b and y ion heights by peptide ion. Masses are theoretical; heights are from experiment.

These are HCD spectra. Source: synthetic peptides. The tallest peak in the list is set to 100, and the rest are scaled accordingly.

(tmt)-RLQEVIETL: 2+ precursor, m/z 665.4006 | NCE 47
[132.1019,20] = y1
[233.1496,16] = y2
[378.7319,100] = b4^2+
[386.2713,14] = b1
[428.2661,26] = b5^2+
[484.8082,7] = b6^2+
[499.3554,10] = b2
[549.3295,4] = b7^2+
[627.4139,9] = b3
[756.4565,58] = b4
[855.5250,17] = b5
[968.6090,3] = b6

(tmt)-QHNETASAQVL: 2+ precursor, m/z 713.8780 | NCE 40
[132.1019,12] = y1
[231.1703,11] = y2
[358.2288,37] = b1
[359.2289,5] = y3
[420.2141,100] = b5^2+
[455.7326,53] = b6^2+
[495.2877,60] = b2
[499.2487,40] = b7^2+
[534.7672,7] = b8^2+
[609.3306,30] = b3
[738.3732,42] = b4
[839.4209,25] = b5
[910.4580,26] = b6
[997.4901,14] = b7
[1068.5271,18] = b8
[1069.5272,5] = y10
[1196.5857,5] = b9

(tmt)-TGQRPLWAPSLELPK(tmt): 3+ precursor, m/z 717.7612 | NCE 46
[237.1679,4] = y2^2+
[331.2179,13] = b1
[336.7032,6] = b4^2+
[376.2757,37] = y1
[385.2296,2] = b5^2+
[388.2393,10] = b2
[441.7716,5] = b6^2+
[473.3285,100] = y2
[516.2979,13] = b3
[534.8112,11] = b7^2+
[570.3298,9] = b8^2+
[586.4125,10] = y3
[618.8561,4] = b9^2+
[662.3722,16] = b10^2+
[672.3990,7] = b4
[715.4551,4] = y4
[718.9142,4] = b11^2+
[783.4355,6] = b12^2+
[828.5392,2] = y5
[882.5359,5] = b6
[915.5712,2] = y6
[1012.6240,4] = y7
[1068.6152,4] = b7
[1139.6523,5] = b8
[1323.7371,2] = b10
[1565.8638,4] = b12

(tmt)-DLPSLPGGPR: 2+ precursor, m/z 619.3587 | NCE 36
[175.1190,8] = y1
[272.1717,5] = y2
[329.1932,3] = y3
[345.1971,100] = b1
[386.2146,2] = y4
[390.7218,2] = y8^2+
[458.2812,53] = b2
[483.2674,26] = y5
[555.3340,5] = b3
[596.3515,7] = y6
[642.3660,37] = b4
[683.3835,8] = y7
[755.4501,49] = b5
[780.4363,95] = y8
[852.5028,1] = b6
[893.5203,83] = y9
[909.5243,8] = b7
[966.5458,11] = b8

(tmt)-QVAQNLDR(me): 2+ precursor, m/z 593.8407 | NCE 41
[189.1346,100] = y1
[304.1616,7] = y2
[358.2288,39] = b1
[417.2456,4] = y3
[457.2972,27] = b2
[528.3343,26] = b3
[531.2885,3] = y4
[656.3929,19] = b4
[730.3842,14] = y6
[770.4358,19] = b5
[829.4526,12] = y7
[998.5468,6] = b7

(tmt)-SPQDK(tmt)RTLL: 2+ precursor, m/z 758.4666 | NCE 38
[317.2022,59] = b1
[430.3000,71] = y5^2+
[487.8134,3] = y6^2+
[502.3347,5] = y4
[507.8029,2] = b5^2+
[542.3136,5] = b3
[585.8534,15] = b6^2+
[600.3691,31] = y8^2+
[636.3773,7] = b7^2+
[657.3405,100] = b4
[692.9193,18] = b8^2+
[859.5927,92] = y5
[974.6196,3] = y6
[1199.7310,37] = y8

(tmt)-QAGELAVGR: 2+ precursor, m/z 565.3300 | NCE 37
[175.1190,48] = y1
[232.1404,9] = y2
[331.2088,6] = y3
[358.2288,42] = b1
[402.2459,11] = y4
[429.2659,16] = b2
[486.2874,13] = b3
[515.3300,35] = y5
[615.3300,100] = b4
[644.3726,5] = y6
[701.3940,25] = y7
[728.4140,70] = b5
[772.4312,67] = y8
[799.4511,94] = b6
[898.5195,19] = b7

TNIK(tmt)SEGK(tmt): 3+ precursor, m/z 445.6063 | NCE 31
[216.0979,70] = b2
[329.1819,5] = b3
[343.7236,7] = b4^2+
[376.2757,10] = y1
[433.2972,96] = y2
[503.8185,100] = y5^2+
[560.3605,52] = y6^2+
[562.3398,24] = y3
[617.3820,6] = y7^2+
[649.3718,64] = y4
[686.4398,3] = b4

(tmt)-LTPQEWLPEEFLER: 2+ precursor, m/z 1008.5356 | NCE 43
[175.1190,57] = y1
[304.1616,7] = y2
[343.2543,100] = b1
[417.2456,5] = y3
[444.3019,68] = b2
[564.3140,28] = y4
[669.4133,14] = b4
[693.3566,22] = y5
[798.4559,35] = b5
[822.3992,3] = y6
[919.4520,41] = y7
[984.5352,16] = b6
[1032.5360,15] = y8
[1097.6193,8] = b7
[1218.6154,18] = y9
[1347.6580,5] = y10
[1572.7693,15] = y12

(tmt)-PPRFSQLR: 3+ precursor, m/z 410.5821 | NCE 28
[175.1190,100] = y1
[252.1505,3] = y4^2+
[288.2030,21] = y2
[290.6920,53] = b3^2+
[325.6847,4] = y5^2+
[327.2230,24] = b1
[364.2263,6] = b4^2+
[403.7352,3] = y6^2+
[407.7423,26] = b5^2+
[416.2616,47] = y3
[452.2616,28] = y7^2+
[471.7716,93] = b6^2+
[503.2936,81] = y4
[528.3136,74] = b7^2+
[650.3621,74] = y5
[814.4773,3] = b5
[903.5159,3] = y7
[942.5359,10] = b6